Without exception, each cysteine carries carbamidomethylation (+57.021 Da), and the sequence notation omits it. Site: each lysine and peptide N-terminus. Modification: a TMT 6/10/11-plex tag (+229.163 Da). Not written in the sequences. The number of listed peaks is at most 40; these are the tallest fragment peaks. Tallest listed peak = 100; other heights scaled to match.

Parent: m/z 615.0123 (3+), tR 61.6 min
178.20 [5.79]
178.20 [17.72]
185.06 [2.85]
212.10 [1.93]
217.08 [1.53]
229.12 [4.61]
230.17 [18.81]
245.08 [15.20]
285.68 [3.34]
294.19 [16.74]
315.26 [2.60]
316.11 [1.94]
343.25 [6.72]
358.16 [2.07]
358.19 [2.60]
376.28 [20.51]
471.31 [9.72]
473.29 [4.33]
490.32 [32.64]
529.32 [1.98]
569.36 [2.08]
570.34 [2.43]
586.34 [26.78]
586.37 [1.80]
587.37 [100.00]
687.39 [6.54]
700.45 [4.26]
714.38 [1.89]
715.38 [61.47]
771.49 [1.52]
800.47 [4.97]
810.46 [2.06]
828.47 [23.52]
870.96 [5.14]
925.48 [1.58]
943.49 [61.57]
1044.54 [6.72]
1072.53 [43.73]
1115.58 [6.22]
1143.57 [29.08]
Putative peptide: LQDEIDEALPNK, confident, 99%
Mods: only the fixed ones | Chemical formula: C75[13C]8H137N17[15N]2O27 | Theoretical neutral mass: 1842.0140 Da | Mass error: +0.6 ppm | Intensity explained: 93% | Cleavages seen: 11 of 11 | Source protein: Cytochrome P450 3A11 (Cyp3a11, Q64459) | Position in protein: 332-343 | Taxon: Mus musculus | Measured neutral mass: 1842.015 Da
Interpreted peaks:
mz,ion
212.10,internal PN
217.08,internal DE-28
229.12,internal ID
230.17,cleaved tag
245.08,internal DE
285.68,y3-17(2+)
294.19,y3(2+)
315.26,a1
316.11,internal DEA
343.25,b1
358.16,internal DEI
376.28,y1
471.31,b2
473.29,y2-17
490.32,y2
569.36,y3-18
570.34,y3-17
586.34,b3
587.37,y3
687.39,a4
700.45,y4
715.38,b4
771.49,y5
800.47,a5
810.46,b5-18
828.47,b5
925.48,b6-18
943.49,b6
1044.54,a7
1072.53,b7
1115.58,a8
1143.57,b8

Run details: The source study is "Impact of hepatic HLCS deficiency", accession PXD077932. Biological source: Mus musculus. Conditions of this sample: run type: fraction series; material: liver; genotype: Hlcs floxed; time: 24 h fasted; tmt mix: eGFP-injected control and iCre-injected Hlcs liver knockout; fraction: 17. Proteins were proteolysed with trypsin. How were the spectra acquired? On Orbitrap Fusion Lumos, using HCD.